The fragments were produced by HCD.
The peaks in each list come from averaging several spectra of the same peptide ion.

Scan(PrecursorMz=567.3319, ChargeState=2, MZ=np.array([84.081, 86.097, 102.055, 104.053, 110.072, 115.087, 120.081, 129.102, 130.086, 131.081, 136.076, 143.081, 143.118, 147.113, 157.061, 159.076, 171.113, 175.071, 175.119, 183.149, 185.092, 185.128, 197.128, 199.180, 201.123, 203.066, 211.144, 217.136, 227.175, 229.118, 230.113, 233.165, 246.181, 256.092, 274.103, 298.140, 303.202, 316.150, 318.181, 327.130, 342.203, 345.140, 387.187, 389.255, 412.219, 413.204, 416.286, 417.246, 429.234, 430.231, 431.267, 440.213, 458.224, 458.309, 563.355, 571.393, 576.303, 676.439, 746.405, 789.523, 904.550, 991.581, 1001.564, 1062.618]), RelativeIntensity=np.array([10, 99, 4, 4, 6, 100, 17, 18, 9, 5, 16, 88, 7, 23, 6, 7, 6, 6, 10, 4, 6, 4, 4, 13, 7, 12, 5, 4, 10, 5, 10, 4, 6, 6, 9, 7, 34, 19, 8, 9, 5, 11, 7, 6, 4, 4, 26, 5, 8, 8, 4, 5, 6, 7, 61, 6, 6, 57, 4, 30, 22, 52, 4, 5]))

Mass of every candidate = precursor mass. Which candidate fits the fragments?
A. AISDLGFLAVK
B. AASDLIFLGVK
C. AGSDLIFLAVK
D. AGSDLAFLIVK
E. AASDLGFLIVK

Answer: B

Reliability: high
Fragment assignments: 147.113 = y(1)+; 246.181 = y(2)+; 303.202 = y(3)+; 416.286 = y(4)+; 563.355 = y(5)+; 676.439 = y(6)+; 789.523 = y(7)+; 904.550 = y(8)+; 991.581 = y(9)+; 1062.618 = y(10)+; 143.081 = b(2)+; 230.113 = b(3)+; 345.140 = b(4)+; 458.224 = b(5)+; 129.102 = y(1)-H2O+; 130.086 = y(1)-NH3+; 327.130 = b(4)-H2O+; 440.213 = b(5)-H2O+; 115.087 = a(2)+; 430.231 = a(5)+; 131.081 = internal AS-CO; 143.118 = internal LG-CO; 159.076 = internal AS; 171.113 = internal LG; 175.071 = internal SD-CO; 199.180 = internal LI-CO; 201.123 = internal DL-CO; 203.066 = internal SD; 227.175 = internal LI; 229.118 = internal DL; 256.092 = internal ASD-H2O; 274.103 = internal ASD; 298.140 = internal SDL-H2O; 316.150 = internal SDL; 318.181 = internal FLG; 342.203 = internal DLI; 387.187 = internal ASDL; 417.246 = internal FLGV; 429.234 = internal SDLI; 431.267 = internal IFLG; 84.081 = K-NH3 immonium; 86.097 = L/I immonium; 120.081 = F immonium